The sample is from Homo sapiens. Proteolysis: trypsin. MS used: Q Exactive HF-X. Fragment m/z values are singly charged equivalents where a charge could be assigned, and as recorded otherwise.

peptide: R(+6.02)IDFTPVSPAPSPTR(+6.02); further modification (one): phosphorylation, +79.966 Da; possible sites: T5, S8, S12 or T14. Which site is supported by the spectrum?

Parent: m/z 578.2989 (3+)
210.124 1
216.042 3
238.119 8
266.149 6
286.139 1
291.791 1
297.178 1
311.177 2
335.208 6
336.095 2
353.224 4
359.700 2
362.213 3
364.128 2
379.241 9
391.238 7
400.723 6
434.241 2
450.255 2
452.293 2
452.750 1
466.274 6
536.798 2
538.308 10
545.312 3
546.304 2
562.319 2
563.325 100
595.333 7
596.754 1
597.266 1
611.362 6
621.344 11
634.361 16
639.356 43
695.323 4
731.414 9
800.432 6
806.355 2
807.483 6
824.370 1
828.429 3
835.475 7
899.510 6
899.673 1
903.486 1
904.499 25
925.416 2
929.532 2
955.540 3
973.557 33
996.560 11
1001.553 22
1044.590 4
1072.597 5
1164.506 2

The modification lies on S8, hence R(+6.02)IDFTPVS(+79.97)PAPSPTR(+6.02). The fragment evidence, b5 at 639.356 and b7 at 835.475, agrees with S8 but not with T5. On the basis of y5 at 563.325, y6 at 634.361 and y7 at 731.414, the site that fits is S8, not S12. Take y5 at 563.325, y6 at 634.361 and y7 at 731.414: this evidence fits S8 and not T14.

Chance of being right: 0.99
Fragment assignments: 379.241 is y3, 466.274 is y4, 563.325 is y5, 634.361 is y6, 731.414 is y7, 391.238 is b3, 538.308 is b4, 639.356 is b5, 835.475 is b7, 362.213 is y3-17, 545.312 is y5-18, 546.304 is y5-17, 800.432 is y8-98, 400.723 is y8-98(2+), 899.510 is y9-98, 450.255 is y9-98(2+), 996.560 is y10-98, 621.344 is b5-18, 311.177 is b5-18(2+), 359.700 is b6-18(2+), 904.499 is b8-98, 452.750 is b8-98(2+), 1001.553 is b9-98, 1072.597 is b10-98, 536.798 is b10-98(2+), 611.362 is a5, 807.483 is a7, 266.149 is internal PAP, 286.139 is internal SPT, 336.095 is internal S(+79.97)PA, 364.128 is internal PVS(+79.97)